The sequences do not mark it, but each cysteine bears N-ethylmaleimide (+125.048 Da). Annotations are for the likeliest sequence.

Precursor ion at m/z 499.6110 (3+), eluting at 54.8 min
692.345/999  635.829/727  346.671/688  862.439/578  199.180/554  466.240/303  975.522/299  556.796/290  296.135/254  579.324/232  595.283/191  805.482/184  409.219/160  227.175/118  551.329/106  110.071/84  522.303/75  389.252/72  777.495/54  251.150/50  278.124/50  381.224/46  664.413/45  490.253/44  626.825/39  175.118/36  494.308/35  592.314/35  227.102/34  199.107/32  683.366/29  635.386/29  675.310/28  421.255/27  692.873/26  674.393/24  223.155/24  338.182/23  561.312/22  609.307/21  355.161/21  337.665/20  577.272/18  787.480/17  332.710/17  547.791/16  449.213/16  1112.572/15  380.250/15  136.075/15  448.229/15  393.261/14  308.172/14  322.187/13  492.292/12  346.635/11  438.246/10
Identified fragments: y1 175.118 | y2 338.182 | y3 466.240 | y4 595.283 | y5^2+ 346.671 | y7 862.439 | y8 975.522 | y9^2+ 556.796 | y10^2+ 592.314 | y11^2+ 635.829 | b2 227.175 | b5 522.303 | b6 635.386 | y3-H2O 448.229 | y3-NH3 449.213 | y4-H2O 577.272 | y5-NH3 675.310 | y5-H2O^2+ 337.665 | y9-H2O^2+ 547.791 | y11-H2O^2+ 626.825 | y12-H2O^2+ 683.366 | b7-H2O 674.393 | b8-H2O 787.480 | a2 199.180 | a5 494.308 | internal PE-CO 199.107 | internal HL-CO 223.155 | internal PE 227.102 | internal HL 251.150 | internal SAH-H2O 278.124 | internal SAH 296.135 | internal HLG 308.172 | internal AHL 322.187 | internal PEQ 355.161 | internal ISAH 409.219 | internal HLGI 421.255 | imm. H 110.071 | imm. Y 136.075
Peptide candidates: {"LISAHLGIPEQYR": "high"}
Modifications: none
Explained intensity: 72%
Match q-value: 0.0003

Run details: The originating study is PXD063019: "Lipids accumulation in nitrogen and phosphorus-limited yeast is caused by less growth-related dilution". Species in the dataset: Yarrowia lipolytica and Rhodotorula toruloides. The peptides come from proteins digested with trypsin. The method of fragmentation was HCD.